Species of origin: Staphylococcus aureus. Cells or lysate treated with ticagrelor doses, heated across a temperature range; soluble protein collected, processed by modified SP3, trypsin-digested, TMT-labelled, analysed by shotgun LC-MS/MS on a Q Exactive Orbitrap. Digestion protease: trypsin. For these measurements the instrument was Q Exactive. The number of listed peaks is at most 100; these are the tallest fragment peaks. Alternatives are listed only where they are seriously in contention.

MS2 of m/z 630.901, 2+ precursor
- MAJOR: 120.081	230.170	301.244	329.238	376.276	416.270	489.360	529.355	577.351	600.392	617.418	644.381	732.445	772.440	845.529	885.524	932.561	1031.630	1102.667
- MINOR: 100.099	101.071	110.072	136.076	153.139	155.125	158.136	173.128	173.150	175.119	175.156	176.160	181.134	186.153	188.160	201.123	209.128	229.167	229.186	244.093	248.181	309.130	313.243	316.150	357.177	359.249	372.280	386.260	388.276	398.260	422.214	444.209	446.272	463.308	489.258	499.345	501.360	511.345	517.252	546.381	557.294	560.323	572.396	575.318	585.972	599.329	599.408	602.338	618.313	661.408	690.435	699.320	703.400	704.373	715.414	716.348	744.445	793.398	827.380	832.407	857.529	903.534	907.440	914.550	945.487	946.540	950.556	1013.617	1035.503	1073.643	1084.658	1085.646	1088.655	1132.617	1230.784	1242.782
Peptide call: [TMT6plex]-VSLDQIK[TMT6plex]
Conf.: 0.99
Modifications: a TMT 6/10/11-plex tag on the N-terminus and a TMT 6/10/11-plex tag on K7
Elemental formula: C51[13C]8H103N11[15N]2O16
Observed mass: 1259.787 Da
Peak labels: 101.071 = imm. Q | 173.128 = int. SL-CO | 201.123 = int. SL | 230.170 = whole tag | 244.093 = int. DQ | 301.244 = a1 | 316.150 = int. SLD | 329.238 = b1 | 357.177 = int. LDQ | 359.249 = y1-NH3 | 376.276 = y1 | 388.276 = a2 | 398.260 = b2-H2O | 416.270 = b2 | 444.209 = int. SLDQ | 489.360 = y2 | 501.360 = a3 | 511.345 = b3-H2O | 529.355 = b3 | 599.408 = y3-H2O | 600.392 = y3-NH3 | 617.418 = y3 | 644.381 = b4 | 715.414 = y4-NH3 | 732.445 = y4 | 744.445 = a5 | 772.440 = b5 | 845.529 = y5 | 857.529 = a6 | 885.524 = b6 | 914.550 = y6-H2O | 932.561 = y6